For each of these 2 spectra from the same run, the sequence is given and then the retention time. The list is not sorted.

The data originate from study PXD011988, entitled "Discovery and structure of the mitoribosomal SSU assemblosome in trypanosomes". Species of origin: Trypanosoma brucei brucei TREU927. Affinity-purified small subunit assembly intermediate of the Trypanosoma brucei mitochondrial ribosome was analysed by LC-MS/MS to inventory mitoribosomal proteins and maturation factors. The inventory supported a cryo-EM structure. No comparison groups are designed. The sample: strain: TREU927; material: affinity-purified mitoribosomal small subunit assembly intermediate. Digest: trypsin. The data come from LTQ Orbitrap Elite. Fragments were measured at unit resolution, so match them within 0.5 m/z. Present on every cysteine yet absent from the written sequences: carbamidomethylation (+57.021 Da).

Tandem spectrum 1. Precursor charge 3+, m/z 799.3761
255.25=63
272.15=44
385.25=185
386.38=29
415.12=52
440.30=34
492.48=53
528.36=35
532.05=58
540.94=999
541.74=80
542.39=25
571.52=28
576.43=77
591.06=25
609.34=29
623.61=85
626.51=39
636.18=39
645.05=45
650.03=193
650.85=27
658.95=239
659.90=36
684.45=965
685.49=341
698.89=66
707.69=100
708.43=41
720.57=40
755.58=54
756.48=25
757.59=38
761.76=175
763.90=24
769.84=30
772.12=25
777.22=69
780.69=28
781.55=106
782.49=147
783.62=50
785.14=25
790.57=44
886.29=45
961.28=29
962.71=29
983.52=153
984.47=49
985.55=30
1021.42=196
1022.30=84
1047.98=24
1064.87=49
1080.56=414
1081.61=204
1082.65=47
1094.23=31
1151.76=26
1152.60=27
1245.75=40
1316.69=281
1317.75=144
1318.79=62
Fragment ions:
m/z 440.30: y3 +HQR
m/z 626.51: y5 +GE
m/z 983.52: y8 +PME
m/z 1080.56: y9 +P
m/z 540.94: y9^2
m/z 1151.76: y10 +A
m/z 1021.42: y18^2
m/z 761.76: y21^3 +PGS
m/z 708.43: b8
m/z 1245.75: b13
m/z 623.61: b13^2
m/z 1316.69: b14 +A
m/z 658.95: b14^2
m/z 707.69: b15^2 +P
m/z 609.34: y5-NH3
m/z 650.03: b14-H2O^2
m/z 984.47: y8 isotope
m/z 1081.61: y9 isotope
m/z 1317.75: b14 isotope
Candidate: GGPGSPVRGPGYYAPPMEGEHQR [confident, 99%]
Retention time: 20.0 min

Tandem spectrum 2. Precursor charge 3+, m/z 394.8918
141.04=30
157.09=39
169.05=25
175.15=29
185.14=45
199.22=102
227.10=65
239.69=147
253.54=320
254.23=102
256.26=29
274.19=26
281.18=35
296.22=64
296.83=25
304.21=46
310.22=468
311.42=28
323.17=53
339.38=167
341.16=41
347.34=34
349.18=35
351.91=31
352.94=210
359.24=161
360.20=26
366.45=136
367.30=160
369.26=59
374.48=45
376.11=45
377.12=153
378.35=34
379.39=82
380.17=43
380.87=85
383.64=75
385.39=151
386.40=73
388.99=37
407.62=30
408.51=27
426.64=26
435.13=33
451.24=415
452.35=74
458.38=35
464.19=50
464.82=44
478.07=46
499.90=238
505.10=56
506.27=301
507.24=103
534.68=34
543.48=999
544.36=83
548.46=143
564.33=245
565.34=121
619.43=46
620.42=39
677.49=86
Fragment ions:
m/z 175.15: y1 +R
m/z 304.21: y2 +E
m/z 451.24: y3 +F
m/z 564.33: y4 +I
m/z 677.49: y5 +L
m/z 339.38: y5^2
m/z 499.90: y8^2 +ALH
m/z 543.48: y9^2 +S
m/z 185.14: b2 +PS
m/z 256.26: b3 +A
m/z 369.26: b4 +L
m/z 506.27: b5 +H
m/z 253.54: b5^2
m/z 619.43: b6 +L
m/z 310.22: b6^2 or y7^3
m/z 452.35: y3 isotope
m/z 507.24: b5 isotope
m/z 565.34: y4 isotope
Candidate: PSALHLIFER [confident, 99%]
Retention time: 36.0 min